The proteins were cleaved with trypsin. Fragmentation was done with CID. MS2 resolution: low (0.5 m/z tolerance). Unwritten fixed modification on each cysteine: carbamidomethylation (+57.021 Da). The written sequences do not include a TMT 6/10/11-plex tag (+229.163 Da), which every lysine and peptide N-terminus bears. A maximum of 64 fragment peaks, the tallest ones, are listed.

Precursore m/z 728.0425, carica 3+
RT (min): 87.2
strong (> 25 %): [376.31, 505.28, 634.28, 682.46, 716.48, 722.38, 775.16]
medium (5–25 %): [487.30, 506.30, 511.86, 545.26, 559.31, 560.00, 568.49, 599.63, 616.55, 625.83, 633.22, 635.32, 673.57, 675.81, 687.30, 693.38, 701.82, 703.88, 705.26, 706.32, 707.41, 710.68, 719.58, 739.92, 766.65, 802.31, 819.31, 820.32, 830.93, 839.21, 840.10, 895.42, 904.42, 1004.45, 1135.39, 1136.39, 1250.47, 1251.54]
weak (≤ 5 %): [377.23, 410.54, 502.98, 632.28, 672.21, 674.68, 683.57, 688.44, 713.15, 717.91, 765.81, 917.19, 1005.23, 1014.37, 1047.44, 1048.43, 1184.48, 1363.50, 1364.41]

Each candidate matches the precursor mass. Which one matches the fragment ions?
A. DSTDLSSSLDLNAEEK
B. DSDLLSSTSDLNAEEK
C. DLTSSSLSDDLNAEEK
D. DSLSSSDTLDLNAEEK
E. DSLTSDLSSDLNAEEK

It is D, DSLSSSDTLDLNAEEK. Looking at matched b and y ions, we get 10 for A, 11 for B, 12 for C, 14 for D and 12 for E.

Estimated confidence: 99%
Fragment matches: 376.31 -> y1 | 377.23 -> y1 iso1 | 487.30 -> y2-H2O | 505.28 -> y2 | 506.30 -> y2 iso1 | 511.86 -> b8++ | 545.26 -> b3 | 559.31 -> b9-H2O++ | 568.49 -> b9++ | 625.83 -> b10++ | 632.28 -> b4 | 634.28 -> y3 | 635.32 -> y3 iso1 | 682.46 -> b11++ | 687.30 -> y4-H2O | 688.44 -> y4-H2O iso1 | 705.26 -> y4 | 706.32 -> y4 iso1 | 722.38 -> p-H2O+++ | 765.81 -> b13-H2O++ | 775.16 -> b13++ | 802.31 -> y5-NH3 | 819.31 -> y5 or y13++ | 839.21 -> b14++ | 904.42 -> b15++ or b7-NH3 | 1004.45 -> b8-H2O | 1047.44 -> y7 | 1048.43 -> y7 iso1 | 1135.39 -> b9 | 1136.39 -> b9 iso1 | 1250.47 -> b10 | 1251.54 -> b10 iso1 | 1363.50 -> b11 | 1364.41 -> b11 iso1